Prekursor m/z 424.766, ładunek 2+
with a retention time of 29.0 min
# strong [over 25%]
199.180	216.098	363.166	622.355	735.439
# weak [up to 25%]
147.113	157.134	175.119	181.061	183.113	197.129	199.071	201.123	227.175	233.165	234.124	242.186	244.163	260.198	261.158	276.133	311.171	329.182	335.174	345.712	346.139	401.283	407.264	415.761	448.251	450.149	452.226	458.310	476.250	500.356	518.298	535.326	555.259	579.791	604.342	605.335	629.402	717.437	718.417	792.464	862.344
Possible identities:
* LISQFIK - 0.99
Calculated monoisotopic mass: 847.5167 Da; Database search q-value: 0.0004; Neutral mass: 847.517 Da
Assignments:
  147.113 y1
  183.113 IS-H2O internal
  199.180 a2
  201.123 IS internal
  216.098 SQ internal
  227.175 b2
  233.165 FI-CO internal
  242.186 y2-H2O
  260.198 y2
  261.158 FI internal
  276.133 QF internal
  311.171 ISQ-H2O internal
  329.182 ISQ internal
  363.166 SQF internal
  407.264 y3
  415.761 precursor-H2O++
  476.250 ISQF internal
  518.298 y4-NH3
  535.326 y4
  604.342 y5-H2O
  605.335 y5-NH3
  622.355 y5
  718.417 y6-NH3
  735.439 y6

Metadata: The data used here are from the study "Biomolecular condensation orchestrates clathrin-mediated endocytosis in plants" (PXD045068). The sample was prepared from Arabidopsis thaliana. Cleaved with trypsin. Acquisition was done on Q Exactive.